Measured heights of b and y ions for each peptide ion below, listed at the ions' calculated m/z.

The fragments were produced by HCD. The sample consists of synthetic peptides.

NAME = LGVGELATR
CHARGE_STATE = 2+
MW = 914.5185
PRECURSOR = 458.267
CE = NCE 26
#m/z, Rel. Int., annotation
171.113, 322, b2
175.119, 96, y1
270.181, 117, b3
276.167, 28, y2
327.203, 36, b4
347.204, 160, y3
373.214, 195, y7++
401.725, 50, y8++
456.245, 36, b5
460.288, 218, y4
589.330, 171, y5
646.352, 999, y6
745.420, 241, y7
802.442, 504, y8
END

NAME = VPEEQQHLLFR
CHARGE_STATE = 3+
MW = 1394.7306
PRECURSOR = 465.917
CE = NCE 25
#m/z, Rel. Int., annotation
175.119, 15, y1
197.128, 33, b2
274.681, 2, y4++
322.187, 22, y2
326.171, 4, b3
343.211, 16, y5++
407.240, 7, y6++
424.698, 32, b7++
435.271, 80, y3
471.269, 16, y7++
481.241, 12, b8++
535.791, 92, y8++
548.355, 67, y4
600.312, 302, y9++
648.838, 999, y10++
685.414, 37, y5
711.331, 9, b6
813.473, 16, y6
848.390, 5, b7
941.532, 11, y7
1070.574, 15, y8
1199.617, 2, y9
END

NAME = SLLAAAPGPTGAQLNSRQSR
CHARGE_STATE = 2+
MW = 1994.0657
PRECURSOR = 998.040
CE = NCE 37
#m/z, Rel. Int., annotation
175.119, 190, y1
201.123, 490, b2
262.151, 85, y2
314.207, 719, b3
385.245, 410, b4
390.210, 130, y3
456.282, 200, b5
527.319, 51, b6
657.847, 128, y12++
686.358, 130, y13++
734.884, 999, y14++
770.403, 285, y15++
805.922, 130, y16++
841.440, 123, y17++
897.982, 80, y18++
954.524, 56, y19++
1468.761, 424, y14
1539.799, 84, y15
1610.836, 76, y16
END

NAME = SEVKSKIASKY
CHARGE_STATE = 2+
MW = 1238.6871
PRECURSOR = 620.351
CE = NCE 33
#m/z, Rel. Int., annotation
182.081, 135, y1
217.082, 875, b2
310.176, 286, y2
316.150, 138, b3
397.208, 178, y3
444.245, 36, b4
462.779, 131, y8++
468.245, 159, y4
512.313, 486, y9++
529.814, 999, b10++
531.277, 99, b5
576.835, 58, y10++
581.329, 94, y5
659.372, 96, b6
709.424, 104, y6
772.456, 148, b7
796.456, 491, y7
843.493, 238, b8
924.551, 386, y8
930.525, 189, b9
1023.620, 162, y9
END

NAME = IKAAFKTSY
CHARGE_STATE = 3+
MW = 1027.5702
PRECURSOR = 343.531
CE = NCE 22
#m/z, Rel. Int., annotation
182.081, 651, y1
192.634, 29, b4++
242.186, 104, b2
266.168, 22, b5++
269.113, 66, y2
313.223, 41, b3
323.166, 51, y5++
330.216, 15, b6++
370.161, 45, y3
380.739, 46, b7++
384.261, 57, b4
424.255, 282, b8++
458.250, 999, y8++
498.256, 469, y4
531.329, 77, b5
645.324, 157, y5
659.424, 29, b6
716.361, 71, y6
787.398, 69, y7
END

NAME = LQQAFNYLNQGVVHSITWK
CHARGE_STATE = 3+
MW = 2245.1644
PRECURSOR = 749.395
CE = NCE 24
#m/z, Rel. Int., annotation
147.113, 204, y1
242.150, 745, b2
370.208, 185, b3
634.841, 136, y11++
691.383, 126, y12++
829.936, 210, y14++
850.431, 97, b15++
903.470, 459, y15++
938.989, 544, y16++
1003.018, 999, y17++
1026.573, 120, y9
END